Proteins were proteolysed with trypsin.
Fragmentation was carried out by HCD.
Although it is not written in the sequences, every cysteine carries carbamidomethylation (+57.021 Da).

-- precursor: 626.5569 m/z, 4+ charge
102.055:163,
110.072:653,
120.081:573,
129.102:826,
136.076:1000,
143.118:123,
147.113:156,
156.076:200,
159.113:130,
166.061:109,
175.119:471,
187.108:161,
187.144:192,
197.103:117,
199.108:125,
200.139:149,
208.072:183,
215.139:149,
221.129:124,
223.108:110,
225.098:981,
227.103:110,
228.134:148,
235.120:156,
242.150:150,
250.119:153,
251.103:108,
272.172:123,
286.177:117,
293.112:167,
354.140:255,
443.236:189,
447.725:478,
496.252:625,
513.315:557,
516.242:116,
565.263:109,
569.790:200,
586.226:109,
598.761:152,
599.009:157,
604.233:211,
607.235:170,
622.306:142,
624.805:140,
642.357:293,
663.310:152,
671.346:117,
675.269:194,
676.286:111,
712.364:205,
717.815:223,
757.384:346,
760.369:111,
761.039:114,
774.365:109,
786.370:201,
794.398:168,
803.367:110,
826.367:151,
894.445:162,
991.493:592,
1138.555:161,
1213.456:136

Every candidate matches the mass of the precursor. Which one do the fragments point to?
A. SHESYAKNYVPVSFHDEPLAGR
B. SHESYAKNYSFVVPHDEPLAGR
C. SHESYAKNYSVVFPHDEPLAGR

The answer is C. The b and y ions that match come to 13 for A, 15 for B and 17 for C.

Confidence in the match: high
Marked peaks:
  102.055 immonium E
  110.072 immonium H
  120.081 immonium F
  136.076 immonium Y
  159.113 int SV-CO
  175.119 y1
  187.108 int SV
  197.103 a2
  199.108 int EP-CO
  200.139 int AK
  223.108 int SY-CO
  225.098 b2
  227.103 int EP
  235.120 int PH
  242.150 int LAG
  251.103 int SY
  286.177 int SVV
  354.140 b3
  447.725 y8(2+)
  496.252 y9(2+)
  513.315 y5
  569.790 y10(2+)
  586.226 b5-H2O
  604.233 b5
  642.357 y6
  675.269 b6
  712.364 y13(2+)
  757.384 y7
  760.369 y20(3+)
  803.367 b7
  894.445 y8
  991.493 y9
  1138.555 y10